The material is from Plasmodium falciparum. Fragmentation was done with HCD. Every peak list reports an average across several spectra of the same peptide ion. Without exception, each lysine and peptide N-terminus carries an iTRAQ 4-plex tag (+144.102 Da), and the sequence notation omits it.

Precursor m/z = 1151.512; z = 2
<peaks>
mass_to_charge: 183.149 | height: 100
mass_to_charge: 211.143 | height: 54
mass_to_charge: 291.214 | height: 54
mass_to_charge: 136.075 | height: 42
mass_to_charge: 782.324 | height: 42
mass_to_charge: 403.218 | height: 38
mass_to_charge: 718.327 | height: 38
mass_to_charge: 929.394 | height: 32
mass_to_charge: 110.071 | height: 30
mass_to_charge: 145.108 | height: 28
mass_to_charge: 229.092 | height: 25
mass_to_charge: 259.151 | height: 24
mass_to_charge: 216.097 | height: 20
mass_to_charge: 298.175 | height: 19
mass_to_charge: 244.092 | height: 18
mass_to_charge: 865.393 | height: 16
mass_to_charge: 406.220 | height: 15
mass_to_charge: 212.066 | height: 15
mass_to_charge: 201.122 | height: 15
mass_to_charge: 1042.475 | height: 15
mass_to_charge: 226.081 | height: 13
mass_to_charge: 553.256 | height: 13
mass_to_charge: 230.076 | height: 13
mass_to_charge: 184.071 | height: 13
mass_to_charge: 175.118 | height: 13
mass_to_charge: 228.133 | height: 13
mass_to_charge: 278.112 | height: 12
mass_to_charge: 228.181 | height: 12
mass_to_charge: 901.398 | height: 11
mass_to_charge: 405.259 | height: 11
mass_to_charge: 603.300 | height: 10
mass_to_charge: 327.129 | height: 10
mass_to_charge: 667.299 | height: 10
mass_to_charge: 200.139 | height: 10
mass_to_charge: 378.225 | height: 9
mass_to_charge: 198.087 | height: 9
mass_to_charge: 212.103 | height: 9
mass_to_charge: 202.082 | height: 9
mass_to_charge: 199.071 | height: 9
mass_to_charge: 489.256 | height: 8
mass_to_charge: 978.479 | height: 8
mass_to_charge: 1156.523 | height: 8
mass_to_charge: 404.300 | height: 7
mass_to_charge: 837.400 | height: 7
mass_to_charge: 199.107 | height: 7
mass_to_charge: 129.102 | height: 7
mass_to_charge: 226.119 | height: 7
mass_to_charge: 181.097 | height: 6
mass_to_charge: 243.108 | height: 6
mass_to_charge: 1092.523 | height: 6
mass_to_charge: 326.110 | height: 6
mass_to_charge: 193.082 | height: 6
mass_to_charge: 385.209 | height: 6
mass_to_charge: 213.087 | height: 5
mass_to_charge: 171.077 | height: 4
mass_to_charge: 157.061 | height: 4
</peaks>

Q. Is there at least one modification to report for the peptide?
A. The answer is yes: oxidation on M3.

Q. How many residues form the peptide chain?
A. Peptide length = 19 residues.

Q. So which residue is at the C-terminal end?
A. It is serine (S).

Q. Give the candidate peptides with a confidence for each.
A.
* NFM(+15.99)NDFLNNGNDQNTPISS (very strong, 99%)

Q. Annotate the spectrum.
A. 193.08 [y2], 403.22 [y4], 259.15 [b1], 406.22 [b2], 553.26 [b3], 667.30 [b4], 782.32 [b5], 929.39 [b6], 1042.48 [b7], 1156.52 [b8], 385.21 [y4-H2O], 489.26 [b3-CH4SO], 603.30 [b4-CH4SO], 718.33 [b5-CH4SO], 865.39 [b6-CH4SO], 978.48 [b7-CH4SO], 1092.52 [b8-CH4SO], 378.23 [a2], 901.40 [a6], 298.18 [int PIS], 145.11 [cleaved tag]

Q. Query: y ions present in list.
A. y2 and y4.

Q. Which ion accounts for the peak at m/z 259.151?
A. Peak m/z 259.151 -> b1: the first residue (N), charge 1+.

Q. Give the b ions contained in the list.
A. b1, b2, b3, b4, b5, b6, b7 and b8.